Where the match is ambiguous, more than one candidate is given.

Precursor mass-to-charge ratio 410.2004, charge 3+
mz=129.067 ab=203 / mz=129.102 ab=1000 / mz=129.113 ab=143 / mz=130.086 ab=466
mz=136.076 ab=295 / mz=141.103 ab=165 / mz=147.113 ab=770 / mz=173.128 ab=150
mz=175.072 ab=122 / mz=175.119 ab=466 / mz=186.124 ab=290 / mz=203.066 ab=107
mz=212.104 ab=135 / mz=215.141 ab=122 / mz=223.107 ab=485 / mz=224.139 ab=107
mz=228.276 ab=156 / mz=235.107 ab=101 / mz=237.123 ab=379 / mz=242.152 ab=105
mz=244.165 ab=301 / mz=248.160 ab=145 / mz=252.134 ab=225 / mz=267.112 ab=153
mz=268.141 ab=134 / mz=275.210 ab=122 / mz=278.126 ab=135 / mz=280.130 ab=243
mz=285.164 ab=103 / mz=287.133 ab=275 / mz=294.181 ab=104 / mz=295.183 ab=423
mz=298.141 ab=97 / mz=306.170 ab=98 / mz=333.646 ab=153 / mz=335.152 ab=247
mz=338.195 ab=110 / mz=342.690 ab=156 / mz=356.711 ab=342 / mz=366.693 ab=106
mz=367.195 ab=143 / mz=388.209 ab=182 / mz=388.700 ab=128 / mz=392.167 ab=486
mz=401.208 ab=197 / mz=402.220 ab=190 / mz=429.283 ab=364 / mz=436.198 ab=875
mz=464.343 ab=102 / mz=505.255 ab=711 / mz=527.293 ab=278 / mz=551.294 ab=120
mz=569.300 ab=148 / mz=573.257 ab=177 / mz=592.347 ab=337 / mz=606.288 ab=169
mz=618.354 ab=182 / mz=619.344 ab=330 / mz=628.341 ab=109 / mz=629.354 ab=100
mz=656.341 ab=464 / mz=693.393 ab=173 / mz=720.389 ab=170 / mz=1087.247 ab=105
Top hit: QRIEEHTC[Carbamidomethyl]R
ID confidence: 0.99
PTMs: carbamidomethylation on C8
Chemical formula: C48H81N19O17S
Share of listed intensity explained: 22%
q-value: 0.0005
Species: Bombyx mori
Fragment ions: {"imm. R": 129.113, "y1": 175.119, "b2-NH3": 268.141, "y4-H2O²⁺": 278.126, "b2": 285.164, "y4²⁺": 287.133, "y2": 335.152, "y3": 436.198, "b4": 527.293, "y4": 573.257, "a5": 628.341, "b5": 656.341}

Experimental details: Sample species: Bombyx mori. Experimental condition: material: whole animal; time: egg, freshly laid (white); stage: egg. The peptides come from proteins digested with trypsin. The instrument in this experiment was Orbitrap Exploris 480; ions were fragmented by HCD.